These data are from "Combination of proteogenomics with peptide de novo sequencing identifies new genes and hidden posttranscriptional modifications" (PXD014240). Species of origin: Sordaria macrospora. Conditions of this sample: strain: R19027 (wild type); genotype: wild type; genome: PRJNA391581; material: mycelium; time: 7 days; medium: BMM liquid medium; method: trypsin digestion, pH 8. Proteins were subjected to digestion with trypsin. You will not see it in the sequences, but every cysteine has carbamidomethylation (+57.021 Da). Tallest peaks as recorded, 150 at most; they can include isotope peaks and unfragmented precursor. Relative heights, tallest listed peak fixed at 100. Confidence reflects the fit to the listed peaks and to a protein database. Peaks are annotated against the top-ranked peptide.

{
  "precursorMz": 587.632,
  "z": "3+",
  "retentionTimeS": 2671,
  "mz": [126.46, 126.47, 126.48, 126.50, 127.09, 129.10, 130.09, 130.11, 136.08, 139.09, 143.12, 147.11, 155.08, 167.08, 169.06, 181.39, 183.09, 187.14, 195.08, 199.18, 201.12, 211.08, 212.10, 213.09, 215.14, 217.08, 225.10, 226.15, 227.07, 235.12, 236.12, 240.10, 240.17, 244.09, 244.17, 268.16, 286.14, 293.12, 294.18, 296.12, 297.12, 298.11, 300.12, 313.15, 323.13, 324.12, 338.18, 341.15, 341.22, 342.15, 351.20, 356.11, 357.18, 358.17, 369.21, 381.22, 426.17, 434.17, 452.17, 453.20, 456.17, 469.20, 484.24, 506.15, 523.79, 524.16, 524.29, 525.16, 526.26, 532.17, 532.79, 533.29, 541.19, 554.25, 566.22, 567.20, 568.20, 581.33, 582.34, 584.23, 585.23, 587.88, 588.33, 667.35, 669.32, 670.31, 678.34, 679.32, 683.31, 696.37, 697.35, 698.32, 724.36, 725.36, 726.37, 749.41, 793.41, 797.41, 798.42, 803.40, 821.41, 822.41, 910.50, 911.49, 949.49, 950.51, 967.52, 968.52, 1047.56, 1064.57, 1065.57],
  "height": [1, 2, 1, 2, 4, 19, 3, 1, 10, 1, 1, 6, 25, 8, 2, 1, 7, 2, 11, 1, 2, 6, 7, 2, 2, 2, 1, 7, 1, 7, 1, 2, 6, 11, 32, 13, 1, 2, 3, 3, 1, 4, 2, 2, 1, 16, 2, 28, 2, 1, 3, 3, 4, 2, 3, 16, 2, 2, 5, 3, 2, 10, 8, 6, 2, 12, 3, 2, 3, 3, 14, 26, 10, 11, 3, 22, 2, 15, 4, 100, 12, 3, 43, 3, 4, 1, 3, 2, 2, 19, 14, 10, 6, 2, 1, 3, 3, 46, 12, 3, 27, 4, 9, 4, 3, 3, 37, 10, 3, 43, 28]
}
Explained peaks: {"147.11": "y1+", "244.17": "y2+", "381.22": "y3+", "581.33": "y5+", "696.37": "y6+", "797.41": "y7+", "910.50": "y8+", "967.52": "y9+", "1064.57": "y10+", "532.79": "y10++", "155.08": "b1+", "212.10": "b2+", "341.15": "b3+", "469.20": "b4+", "584.23": "b5+", "129.10": "y1-H2O+", "130.09": "y1-NH3+", "226.15": "y2-H2O+", "523.79": "y10-H2O++", "195.08": "b2-NH3+", "323.13": "b3-H2O+", "324.12": "b3-NH3+", "452.17": "b4-NH3+", "566.22": "b5-H2O+", "567.20": "b5-NH3+", "127.09": "a1+", "313.15": "a3+", "187.14": "internal-LT-CO", "201.12": "internal-TV", "215.14": "internal-LT", "217.08": "internal-TD", "235.12": "internal-HP", "244.09": "internal-QD", "268.16": "internal-IPG", "338.18": "internal-TVH", "357.18": "internal-QDI", "369.21": "internal-PGLT", "484.24": "internal-PGLTD", "130.11": "y1-H2O+ isotope", "236.12": "internal-HP isotope", "342.15": "b3+ isotope", "568.20": "b5-NH3+ isotope", "582.34": "y5+ isotope", "585.23": "b5+ isotope", "798.42": "y7+ isotope", "968.52": "y9+ isotope", "1065.57": "y10+ isotope"}
First choice: [Delta:H(2)C(2)]-QGEQDIPGLTDTVHPK (probable, 85%); else something unlisted (outside chance, 15%)
Mods: an acetaldehyde adduct on the N-terminus
Monoisotopic mass: 1759.8741 Da
Bond coverage: 14 of 15
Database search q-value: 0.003
Protein: 40S ribosomal protein S6 (SMACR_06262, A0A8S8ZJN1)
Organism: Sordaria macrospora
Observed mass: 1759.874 Da